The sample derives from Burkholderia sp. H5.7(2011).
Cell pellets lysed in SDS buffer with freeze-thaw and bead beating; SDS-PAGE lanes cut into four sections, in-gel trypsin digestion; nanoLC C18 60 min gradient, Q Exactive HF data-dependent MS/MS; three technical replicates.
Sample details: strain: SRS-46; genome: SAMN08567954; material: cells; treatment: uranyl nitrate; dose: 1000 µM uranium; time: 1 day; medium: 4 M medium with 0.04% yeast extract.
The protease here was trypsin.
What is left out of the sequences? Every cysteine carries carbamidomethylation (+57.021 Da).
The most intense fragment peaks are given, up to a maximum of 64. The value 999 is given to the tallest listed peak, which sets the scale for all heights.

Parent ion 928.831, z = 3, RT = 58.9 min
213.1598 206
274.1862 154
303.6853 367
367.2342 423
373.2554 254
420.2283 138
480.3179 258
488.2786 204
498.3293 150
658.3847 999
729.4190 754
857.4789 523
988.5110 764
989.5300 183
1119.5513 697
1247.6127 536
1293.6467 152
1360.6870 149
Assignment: IVATIGPASSSPETLLQMMQAGLDVVR
Conf.: 0.90
PTMs: none
Molecular formula: C120H206N32O39S2
Calculated mass: 2783.4561 Da
Cleavages seen: 12 of 26
From protein: Pyruvate kinase (pyk, A0AA88Z7N8)
Residues whose order the peaks leave open: I1-V2, A3-I5, G6-L15, G22-L23, V26-R27
Peaks accounted for: y2 274.1862; y3 373.2554; y4 488.2786; y6 658.3847; y7 729.4190; y8 857.4789; y9 988.5110; y10 1119.5513; y11 1247.6127; y12 1360.6870; b2 213.1598; b5 498.3293; b4-18 367.2342; b5-18 480.3179; b14-18 1293.6467